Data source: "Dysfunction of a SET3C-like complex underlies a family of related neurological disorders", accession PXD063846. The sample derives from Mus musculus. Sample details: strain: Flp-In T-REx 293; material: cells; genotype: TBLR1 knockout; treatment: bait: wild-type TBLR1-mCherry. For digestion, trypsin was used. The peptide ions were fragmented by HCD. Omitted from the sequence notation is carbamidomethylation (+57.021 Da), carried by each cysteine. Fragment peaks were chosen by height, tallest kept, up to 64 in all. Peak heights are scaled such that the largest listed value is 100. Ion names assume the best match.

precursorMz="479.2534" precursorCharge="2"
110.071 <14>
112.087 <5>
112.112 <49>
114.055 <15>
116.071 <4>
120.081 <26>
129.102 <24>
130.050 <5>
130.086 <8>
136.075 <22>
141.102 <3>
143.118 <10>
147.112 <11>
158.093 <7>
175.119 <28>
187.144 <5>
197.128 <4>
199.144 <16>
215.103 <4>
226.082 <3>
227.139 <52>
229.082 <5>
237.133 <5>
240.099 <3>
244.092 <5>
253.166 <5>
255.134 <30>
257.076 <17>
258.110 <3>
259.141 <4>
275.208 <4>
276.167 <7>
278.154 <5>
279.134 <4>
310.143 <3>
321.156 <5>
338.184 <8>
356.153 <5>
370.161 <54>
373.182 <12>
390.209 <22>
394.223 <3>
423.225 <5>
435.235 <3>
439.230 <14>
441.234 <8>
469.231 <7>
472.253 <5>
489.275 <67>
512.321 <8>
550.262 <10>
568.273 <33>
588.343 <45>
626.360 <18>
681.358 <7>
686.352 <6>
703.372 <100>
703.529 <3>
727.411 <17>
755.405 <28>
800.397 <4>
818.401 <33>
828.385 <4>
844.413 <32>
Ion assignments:
175.12	y1
276.17	y2
390.21	y3
489.28	y4
588.34	y5
703.37	y6
818.40	y7
255.13	b2
370.16	b3
469.23	b4
158.09	y1-NH3
259.14	y2-NH3
373.18	y3-NH3
472.25	y4-NH3
686.35	y6-NH3
800.40	y7-H2O
112.11	a1
227.14	a2
441.23	a4
199.14	internal VV
215.10	internal DV
112.09	R-NH3 immonium
Top hit: [Delta:H(2)C(2)]-IDDVVNTR (confidence 0.90)
Calculated monoisotopic mass: 956.4927 Da; Explained intensity: 58%; Backbone bonds with an ion: 7 of 7; Source protein: T-complex protein 1 subunit delta (Cct4, P80315); Position in protein: 532-539; Organism: Mus musculus; Precursor neutral mass: 956.492 Da